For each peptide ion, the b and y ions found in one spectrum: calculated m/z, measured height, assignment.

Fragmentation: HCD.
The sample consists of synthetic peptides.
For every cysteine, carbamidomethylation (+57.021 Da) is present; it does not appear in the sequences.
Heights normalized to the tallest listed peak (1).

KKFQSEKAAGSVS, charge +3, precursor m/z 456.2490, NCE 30
<pre>
- 106.050 : 0.850 y1
- 129.102 : 0.230 b2++
- 205.118 : 0.060 y2
- 257.197 : 0.100 b2
- 404.266 : 0.050 b3
- 474.269 : 0.050 b8++
- 509.788 : 0.110 b9++
- 532.324 : 0.060 b4
- 538.298 : 0.110 b10++
- 581.814 : 1.000 b11++
- 619.356 : 0.040 b5
- 631.349 : 0.230 b12++
- 748.399 : 0.080 b6
- 876.494 : 0.040 b7
- 947.531 : 0.050 b8
- 1018.568 : 0.030 b9
- 1075.589 : 0.020 b10
- 1162.621 : 0.010 b11
</pre>

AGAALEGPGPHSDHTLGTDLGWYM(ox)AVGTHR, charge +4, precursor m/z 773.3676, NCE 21
<pre>
- 200.103 : 0.250 b3
- 271.140 : 0.250 b4
- 384.224 : 0.250 b5
- 470.247 : 0.125 y4
- 513.267 : 0.250 b6
- 756.365 : 0.125 b16++
- 841.061 : 0.500 y23+++
- 841.385 : 0.625 b25+++
- 860.068 : 1.000 y24+++
- 903.082 : 0.750 y25+++
- 940.777 : 0.375 y26+++
- 964.456 : 0.125 y27+++
</pre>

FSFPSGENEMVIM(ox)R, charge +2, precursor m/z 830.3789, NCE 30
<pre>
- 175.119 : 0.040 y1
- 235.108 : 0.080 b2
- 322.154 : 0.040 y2
- 435.238 : 0.080 y3
- 534.307 : 0.050 y4
- 639.794 : 1.000 y11++
- 665.347 : 0.070 y5
- 713.329 : 0.340 y12++
- 794.390 : 0.040 y6
- 908.433 : 0.100 y7
- 1037.475 : 0.040 y8
- 1094.497 : 0.110 y9
- 1181.529 : 0.170 y10
- 1278.582 : 0.370 y11
</pre>

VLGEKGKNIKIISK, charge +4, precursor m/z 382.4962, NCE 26
<pre>
- 147.113 : 0.030 y1
- 213.160 : 0.040 b2
- 234.145 : 0.040 y2
- 347.229 : 0.030 y3
- 376.920 : 0.040 y10+++
- 408.271 : 0.010 y7++
- 419.934 : 0.010 y11+++
- 438.942 : 1.000 y12+++
- 460.313 : 0.050 y4
- 476.636 : 0.930 y13+++
- 500.829 : 0.070 y9++
- 564.877 : 0.060 y10++
- 588.408 : 0.020 y5
- 657.909 : 0.060 y12++
</pre>

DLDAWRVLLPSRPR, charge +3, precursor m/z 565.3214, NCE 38
<pre>
- 175.119 : 0.171 y1
- 214.640 : 0.014 y3++
- 229.118 : 0.486 b2
- 272.172 : 0.243 y2
- 306.682 : 0.643 y5++
- 344.145 : 0.300 b3
- 363.224 : 0.143 y6++
- 379.185 : 0.171 b6++
- 415.182 : 0.043 b4
- 419.767 : 0.071 y7++
- 428.273 : 0.029 y3
- 428.719 : 0.043 b7++
- 469.301 : 0.186 y8++
- 515.305 : 0.114 y4
- 547.351 : 0.043 y9++
- 612.358 : 1.000 y5
- 640.391 : 0.114 y10++
- 675.909 : 0.257 y11++
- 733.423 : 0.529 y12++
- 757.363 : 0.243 b6
- 760.423 : 0.043 b13++
- 838.526 : 0.043 y7
- 856.431 : 0.286 b7
- 937.594 : 0.029 y8
- 969.515 : 0.286 b8
- 1082.599 : 0.100 b9
</pre>